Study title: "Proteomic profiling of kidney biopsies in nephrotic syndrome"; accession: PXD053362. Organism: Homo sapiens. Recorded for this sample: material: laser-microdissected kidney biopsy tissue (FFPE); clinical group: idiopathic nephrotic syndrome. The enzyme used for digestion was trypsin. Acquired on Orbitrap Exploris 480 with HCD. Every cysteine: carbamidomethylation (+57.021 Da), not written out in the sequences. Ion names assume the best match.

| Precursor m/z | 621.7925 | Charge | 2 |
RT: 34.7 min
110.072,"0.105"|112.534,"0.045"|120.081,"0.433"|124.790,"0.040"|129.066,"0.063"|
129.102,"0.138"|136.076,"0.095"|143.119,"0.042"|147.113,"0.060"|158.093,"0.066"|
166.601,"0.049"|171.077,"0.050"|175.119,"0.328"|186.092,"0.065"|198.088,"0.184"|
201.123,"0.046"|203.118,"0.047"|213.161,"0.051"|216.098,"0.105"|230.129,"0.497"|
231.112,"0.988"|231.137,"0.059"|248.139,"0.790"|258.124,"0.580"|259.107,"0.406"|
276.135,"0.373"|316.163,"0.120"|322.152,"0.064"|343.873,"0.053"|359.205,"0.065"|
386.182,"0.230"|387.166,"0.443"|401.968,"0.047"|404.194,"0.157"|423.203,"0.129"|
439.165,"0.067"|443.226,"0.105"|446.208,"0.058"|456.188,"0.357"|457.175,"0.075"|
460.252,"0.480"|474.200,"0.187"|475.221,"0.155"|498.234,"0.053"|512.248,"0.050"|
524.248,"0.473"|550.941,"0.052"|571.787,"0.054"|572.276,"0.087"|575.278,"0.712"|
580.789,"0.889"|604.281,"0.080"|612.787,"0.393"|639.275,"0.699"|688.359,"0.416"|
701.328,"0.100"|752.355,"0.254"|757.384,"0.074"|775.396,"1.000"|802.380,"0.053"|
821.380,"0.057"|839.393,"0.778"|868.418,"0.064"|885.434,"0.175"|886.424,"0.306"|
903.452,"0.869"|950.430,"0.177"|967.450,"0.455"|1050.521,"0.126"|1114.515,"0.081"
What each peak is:
120.081: imm F
158.093: y1-NH3
175.119: y1
198.088: int(QS-H2O)
201.123: int(SL)
216.098: int(QS)
248.139: a2
258.124: b2-H2O
259.107: b2-NH3
276.135: b2
322.152: y2
359.205: y3-CH4SO
386.182: b3-H2O
387.166: b3-NH3
404.194: b3
423.203: y3
460.252: y4-CH4SO
474.200: b4-NH3
475.221: y8-H2O^2+
524.248: y4
575.278: y5-CH4SO
612.787: precursor-H2O^2+
639.275: y5
688.359: y6-CH4SO
701.328: b6-H2O
752.355: y6
775.396: y7-CH4SO
802.380: b7-H2O
821.380: y7-H2O
839.393: y7
903.452: y8-CH4SO
950.430: y8-NH3
967.450: y8
1050.521: y9-CH4SO
1114.515: y9
Hits:
1. QFQSLDTTM[Oxidation]R: 0.99
Modified residues: oxidation on M9 | Formula: C51H83N15O19S | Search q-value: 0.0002 | Protein: Formimidoyltransferase-cyclodeaminase (FTCD, O95954) | Position in protein: 383-392